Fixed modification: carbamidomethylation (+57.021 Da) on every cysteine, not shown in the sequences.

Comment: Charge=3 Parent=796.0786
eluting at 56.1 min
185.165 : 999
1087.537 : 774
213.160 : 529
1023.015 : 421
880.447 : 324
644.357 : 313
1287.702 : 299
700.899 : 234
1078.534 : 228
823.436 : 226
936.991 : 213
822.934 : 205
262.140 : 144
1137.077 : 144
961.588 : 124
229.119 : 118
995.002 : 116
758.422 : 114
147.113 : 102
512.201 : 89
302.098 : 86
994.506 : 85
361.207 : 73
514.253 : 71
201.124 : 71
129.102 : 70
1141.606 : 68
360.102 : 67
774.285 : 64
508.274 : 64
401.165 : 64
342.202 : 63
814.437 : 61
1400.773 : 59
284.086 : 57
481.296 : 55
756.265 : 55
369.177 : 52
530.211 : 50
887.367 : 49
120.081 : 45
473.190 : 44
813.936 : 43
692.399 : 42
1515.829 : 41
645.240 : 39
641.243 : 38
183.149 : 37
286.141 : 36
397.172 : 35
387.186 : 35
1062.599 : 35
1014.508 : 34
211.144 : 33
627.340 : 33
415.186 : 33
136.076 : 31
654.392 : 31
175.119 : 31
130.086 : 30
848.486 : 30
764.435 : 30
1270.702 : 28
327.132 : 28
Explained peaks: [(120.081, "Imm-F"), (129.102, "y1-H2O"), (130.086, "y1-NH3"), (147.113, "y1"), (183.149, "int(LP-CO)"), (185.165, "a2"), (201.124, "int(VE-CO)"), (211.144, "int(LP)"), (213.160, "b2"), (229.119, "int(VE)"), (262.140, "y2"), (284.086, "int(EGD-H2O)"), (286.141, "int(VEG)"), (302.098, "int(EGD)"), (327.132, "int(PND)"), (342.202, "b3"), (360.102, "int(DED)"), (361.207, "y3"), (401.165, "int(VEGD)"), (415.186, "int(EGDL)"), (473.190, "int(DLDE)"), (481.296, "y8++"), (508.274, "y4"), (514.253, "b5"), (627.340, "b6"), (644.357, "y11++"), (692.399, "y6"), (700.899, "y12++"), (758.422, "y13++"), (813.936, "y14-H2O++"), (814.437, "y14-H2O++ M+1"), (822.934, "y14++"), (823.436, "y14++ M+1"), (880.447, "y15++"), (936.991, "y16++"), (961.588, "y8"), (994.506, "y17++"), (995.002, "y17++ M+1"), (1014.508, "y18-NH3++"), (1023.015, "y18++"), (1078.534, "y19-H2O++"), (1087.537, "y19++"), (1137.077, "y20++"), (1287.702, "y11"), (1400.773, "y12"), (1515.829, "y13")]
Candidates:
- IVEGDLDEDLPNDLRALFVDK [secure, 99%]
PTMs: none; Cleavages seen: 16 of 20; Neutral mass: 2385.214 Da

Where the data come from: Sample details: run type: standard. Fragmented using HCD. Source: synthetic peptides.